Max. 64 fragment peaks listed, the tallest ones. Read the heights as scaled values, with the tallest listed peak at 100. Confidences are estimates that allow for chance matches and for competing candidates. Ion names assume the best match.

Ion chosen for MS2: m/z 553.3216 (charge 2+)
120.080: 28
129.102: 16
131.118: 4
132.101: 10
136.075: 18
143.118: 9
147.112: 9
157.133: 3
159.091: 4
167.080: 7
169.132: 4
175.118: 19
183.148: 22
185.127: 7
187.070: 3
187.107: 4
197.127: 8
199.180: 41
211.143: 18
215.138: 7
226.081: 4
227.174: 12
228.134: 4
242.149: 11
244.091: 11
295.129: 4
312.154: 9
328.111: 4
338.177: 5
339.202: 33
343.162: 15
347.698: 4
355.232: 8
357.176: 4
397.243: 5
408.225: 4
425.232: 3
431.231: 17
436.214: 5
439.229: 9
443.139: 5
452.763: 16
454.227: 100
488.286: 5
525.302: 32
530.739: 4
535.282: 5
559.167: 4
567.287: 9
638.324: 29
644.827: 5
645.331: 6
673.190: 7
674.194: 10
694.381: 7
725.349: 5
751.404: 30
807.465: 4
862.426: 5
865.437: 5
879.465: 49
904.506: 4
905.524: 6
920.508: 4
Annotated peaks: y1 +R at 175.118 | y2 +Y at 338.177 | y3 +T at 439.229 | y4 +Q at 567.287 | y5 +A at 638.324 | y6 +L at 751.404 | y7 +Q at 879.465 | b2 +LI at 227.174 | b3 +Q at 355.232 | y7-18^2 at 431.231 | a2 at 199.180 | imm Y at 136.075
Match: LIQLAQTYR - 0.99
Modified residues: none
Chemical formula: C50H84N14O14
Error: -0.4 ppm
Cleavages seen: 7 of 8
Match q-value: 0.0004
Protein: Lant_dehydr_C domain-containing protein (B0432.10, P90991)
Residues: 201-209
Protein's organism: Caenorhabditis elegans
Precursor neutral mass: 1104.629 Da

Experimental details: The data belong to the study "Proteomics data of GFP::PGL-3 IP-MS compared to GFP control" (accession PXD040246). Sample organism: Caenorhabditis elegans. Experimental condition: material: embryos; treatment: heat stress (26 °C); extract: GFP-Trap immunoprecipitation. Proteolytic enzyme: trypsin. Recorded with HCD fragmentation (instrument: Orbitrap Exploris 480).